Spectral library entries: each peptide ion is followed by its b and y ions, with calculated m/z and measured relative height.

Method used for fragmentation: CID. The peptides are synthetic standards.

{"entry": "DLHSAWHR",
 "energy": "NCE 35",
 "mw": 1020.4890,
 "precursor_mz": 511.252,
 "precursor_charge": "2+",
 "MZ": [847.385, 793.385, 710.326, 656.326, 569.294, 524.246, 498.257, 453.209, 424.196, 397.196, 366.177, 312.178, 229.118, 175.119],
 "rel": [8, 26, 6, 42, 16, 3, 13, 34, 2, 100, 16, 5, 4, 5],
 "label": ["b7", "y6", "b6", "y5", "y4", "b5", "y3", "b4", "b7++", "y6++", "b3", "y2", "b2", "y1"]}

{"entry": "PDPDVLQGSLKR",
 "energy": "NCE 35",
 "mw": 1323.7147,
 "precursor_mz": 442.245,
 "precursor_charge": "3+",
 "MZ": [688.410, 637.319, 614.338, 560.352, 556.825, 524.235, 508.298, 450.785, 425.167, 213.087],
 "rel": [2, 1, 9, 4, 100, 3, 2, 3, 2, 11],
 "label": ["y6", "b6", "y11++", "y5", "y10++", "b5", "y9++", "y8++", "b4", "b2"]}

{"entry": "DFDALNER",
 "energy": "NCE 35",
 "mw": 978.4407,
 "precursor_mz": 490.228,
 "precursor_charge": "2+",
 "MZ": [805.336, 717.353, 676.294, 602.326, 562.251, 531.289, 449.167, 432.714, 418.204, 378.130, 359.180, 304.162, 263.103, 175.119],
 "rel": [2, 100, 3, 33, 25, 41, 26, 3, 41, 25, 2, 6, 29, 5],
 "label": ["b7", "y6", "b6", "y5", "b5", "y4", "b4", "y7++", "y3", "b3", "y6++", "y2", "b2", "y1"]}

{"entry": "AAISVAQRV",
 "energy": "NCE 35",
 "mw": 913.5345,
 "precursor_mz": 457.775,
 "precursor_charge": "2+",
 "MZ": [797.463, 772.468, 659.383, 641.362, 572.352, 513.303, 473.283, 442.266, 422.256, 402.246, 399.235, 386.737, 343.198, 274.187, 256.166],
 "rel": [6, 6, 53, 7, 20, 9, 100, 33, 2, 24, 69, 56, 12, 12, 14],
 "label": ["b8", "y7", "y6", "b7", "y5", "b6", "y4", "b5", "y8++", "y3", "b8++", "y7++", "b4", "y2", "b3"]}

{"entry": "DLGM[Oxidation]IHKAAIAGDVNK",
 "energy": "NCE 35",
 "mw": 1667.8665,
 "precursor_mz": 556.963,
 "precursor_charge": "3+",
 "MZ": [1066.571, 986.563, 953.487, 882.450, 858.468, 811.413, 787.431, 777.427, 761.888, 720.885, 716.394, 704.866, 692.374, 683.318, 655.332, 618.857, 603.310, 597.819, 569.308, 562.315, 546.259, 533.789, 532.273, 493.785, 477.247, 475.251, 441.729, 433.175, 429.738, 406.210, 394.219, 360.224, 358.701, 342.163, 302.158, 286.140, 266.640, 261.156, 229.118],
 "rel": [1, 1, 6, 3, 10, 3, 16, 5, 9, 100, 45, 15, 8, 23, 27, 15, 69, 9, 46, 5, 41, 62, 63, 48, 48, 14, 20, 11, 7, 3, 2, 13, 6, 3, 3, 4, 2, 6, 11],
 "label": ["b10", "y10", "b9", "b8", "y9", "b7", "y8", "y15++", "b15++", "y14++", "y7", "b14++", "y13++", "b6", "b13++", "y12++", "y6", "b12++", "b11++", "y11++", "b5", "b10++", "y5", "y10++", "b9++", "y4", "b8++", "b4", "y9++", "b7++", "y8++", "y3", "y7++", "b6++", "y6++", "b3", "y5++", "y2", "b2"]}

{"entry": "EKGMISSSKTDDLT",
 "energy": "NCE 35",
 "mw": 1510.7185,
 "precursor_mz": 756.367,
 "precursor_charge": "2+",
 "MZ": [1279.583, 1254.588, 1197.567, 1164.557, 1066.526, 1049.530, 953.442, 948.482, 866.410, 820.387, 779.378, 733.355, 696.837, 692.346, 691.845, 646.323, 640.295, 599.287, 582.782, 564.251, 559.291, 446.207, 390.193, 315.166, 258.145, 233.150],
 "rel": [7, 41, 4, 11, 32, 4, 85, 18, 24, 7, 13, 6, 100, 21, 15, 14, 38, 3, 13, 4, 18, 7, 3, 3, 7, 1],
 "label": ["b12", "y12", "y11", "b11", "y10", "b10", "y9", "b9", "y8", "b8", "y7", "b7", "b13++", "y6", "y13++", "b6", "b12++", "y11++", "b11++", "y5", "b5", "b4", "y7++", "b3", "b2", "y2"]}

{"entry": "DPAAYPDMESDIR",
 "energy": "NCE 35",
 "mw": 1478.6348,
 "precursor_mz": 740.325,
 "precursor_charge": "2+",
 "MZ": [1267.562, 1196.525, 1192.446, 1125.488, 990.387, 962.425, 865.372, 861.345, 750.345, 730.304, 682.811, 634.285, 619.305, 615.277, 563.248, 518.225, 490.262, 481.716, 403.230, 375.676, 355.161, 288.203, 284.124],
 "rel": [1, 8, 5, 38, 2, 100, 3, 1, 3, 2, 3, 1, 2, 2, 5, 43, 9, 2, 2, 1, 21, 5, 9],
 "label": ["y11", "y10", "b11", "y9", "b9", "y8", "y7", "b8", "y6", "b7", "y12++", "y11++", "y5", "b6", "y9++", "b5", "y4", "y8++", "y3", "y6++", "b4", "y2", "b3"]}